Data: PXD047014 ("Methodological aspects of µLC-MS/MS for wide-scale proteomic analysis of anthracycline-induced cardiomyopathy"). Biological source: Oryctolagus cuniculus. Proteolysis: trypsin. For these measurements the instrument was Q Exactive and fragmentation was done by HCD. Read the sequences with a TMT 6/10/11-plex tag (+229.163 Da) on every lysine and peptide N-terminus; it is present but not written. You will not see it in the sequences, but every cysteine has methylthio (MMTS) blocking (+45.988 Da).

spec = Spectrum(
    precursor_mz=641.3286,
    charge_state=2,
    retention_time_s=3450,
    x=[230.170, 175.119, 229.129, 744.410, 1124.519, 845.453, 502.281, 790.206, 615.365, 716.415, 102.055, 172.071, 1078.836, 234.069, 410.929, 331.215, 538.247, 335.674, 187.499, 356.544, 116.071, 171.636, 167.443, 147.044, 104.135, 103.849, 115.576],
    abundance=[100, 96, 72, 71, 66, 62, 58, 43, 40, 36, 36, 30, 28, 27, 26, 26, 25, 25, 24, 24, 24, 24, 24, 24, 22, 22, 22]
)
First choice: TGNLETCLR (high)
Modifications: only the fixed ones
Elemental formula: C49[13C]4H93N14[15N]O17S2
Monoisotopic mass: 1280.6420 Da
Precursor error: +0.5 ppm
Backbone bonds with an ion: 6 of 8
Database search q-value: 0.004
Fragment assignments:
230.170 tag ion
175.119 y1
744.410 b5
845.453 b6
502.281 b3
615.365 b4
716.415 a5
102.055 imm. E
331.215 b1
538.247 y4